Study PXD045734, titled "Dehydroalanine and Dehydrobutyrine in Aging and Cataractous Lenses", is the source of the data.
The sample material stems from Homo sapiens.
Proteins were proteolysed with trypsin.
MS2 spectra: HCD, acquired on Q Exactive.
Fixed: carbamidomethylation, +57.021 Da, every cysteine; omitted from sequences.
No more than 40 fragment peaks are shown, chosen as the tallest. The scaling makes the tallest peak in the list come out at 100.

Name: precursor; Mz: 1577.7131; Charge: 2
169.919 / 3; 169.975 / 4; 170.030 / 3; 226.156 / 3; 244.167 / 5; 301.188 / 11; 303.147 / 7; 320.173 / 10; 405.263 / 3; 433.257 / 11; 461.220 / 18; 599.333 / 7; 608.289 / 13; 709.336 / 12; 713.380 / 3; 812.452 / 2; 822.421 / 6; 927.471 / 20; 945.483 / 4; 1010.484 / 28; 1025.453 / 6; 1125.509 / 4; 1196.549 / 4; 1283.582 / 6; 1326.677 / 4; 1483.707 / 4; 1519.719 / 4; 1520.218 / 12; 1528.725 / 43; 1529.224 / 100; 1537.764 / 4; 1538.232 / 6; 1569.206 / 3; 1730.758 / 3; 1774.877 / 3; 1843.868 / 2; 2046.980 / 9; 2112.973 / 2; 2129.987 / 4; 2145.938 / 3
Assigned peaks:
y2 +PK: 244.167
y3 +G: 301.188
y4 +C: 461.220
y5 +F: 608.289
y6 +T: 709.336
y7 +L: 822.421
y9 +GM: 1010.484
y10 +D: 1125.509
y11 +A: 1196.549
y12 +S: 1283.582
y14 +SL: 1483.707
y16 +SC: 1730.758
y20: 2129.987
b2 +YR: 320.173
b3 +L: 433.257
b8: 1025.453
y2-H2O: 226.156
b2-NH3: 303.147
b5-H3PO4: 599.333
b6-H3PO4: 713.380
b7-H3PO4: 812.452
b8-H3PO4: 927.471
b12-H3PO4: 1326.677
b19-H3PO4: 2046.980
a3: 405.263
parent-H3PO4++: 1528.725
parent-NH3++: 1569.206
parent-H3PO4++ 13C: 1529.224
Rank 1: YRLPS[Phospho]NVDQSALSCSLSADGMLTFCGPK - 0.98
PTMs: phosphorylation on S5 | Monoisotopic mass: 3153.3971 Da | Intensity explained: 87% | Backbone bonds with an ion: 15 of 27 | From protein: Alpha-crystallin A chain (CRYAA, P02489) | Residues: 118-145 | Species: Homo sapiens | Precursor neutral mass: 3153.412 Da | Stretches of unproven order: Y1-R2, P4-D8, Q9-L12, S13-C14, S15-L16, G20-M21, P27-K28